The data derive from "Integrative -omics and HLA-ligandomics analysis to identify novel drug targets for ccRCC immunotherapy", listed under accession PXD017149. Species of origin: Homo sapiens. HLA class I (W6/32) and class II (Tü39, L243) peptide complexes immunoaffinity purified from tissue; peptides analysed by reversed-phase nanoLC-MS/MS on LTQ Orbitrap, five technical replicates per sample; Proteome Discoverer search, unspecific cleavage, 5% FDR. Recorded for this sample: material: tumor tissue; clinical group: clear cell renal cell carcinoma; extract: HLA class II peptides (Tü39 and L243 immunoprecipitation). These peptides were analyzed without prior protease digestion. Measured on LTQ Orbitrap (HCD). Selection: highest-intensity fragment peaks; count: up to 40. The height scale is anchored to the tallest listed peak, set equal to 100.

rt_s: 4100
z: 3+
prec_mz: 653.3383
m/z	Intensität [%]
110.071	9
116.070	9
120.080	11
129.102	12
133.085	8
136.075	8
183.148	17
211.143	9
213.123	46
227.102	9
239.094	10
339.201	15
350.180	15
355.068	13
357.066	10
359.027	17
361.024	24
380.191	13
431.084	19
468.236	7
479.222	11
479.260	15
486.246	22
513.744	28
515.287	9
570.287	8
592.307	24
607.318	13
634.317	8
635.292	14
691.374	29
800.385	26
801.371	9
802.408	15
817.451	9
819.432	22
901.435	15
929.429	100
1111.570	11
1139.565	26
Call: PVPSASDFQPLRYLDGVP - 0.60
Annotated peaks:
b9 929.429
b11 1139.565
y7 819.432
a9 901.435
internal QPL 339.201
y7-NH3 802.408
Imm-F 120.080
a11 1111.570
b8 801.371
y9²⁺ 515.287
y1 116.070
Imm-Y 136.075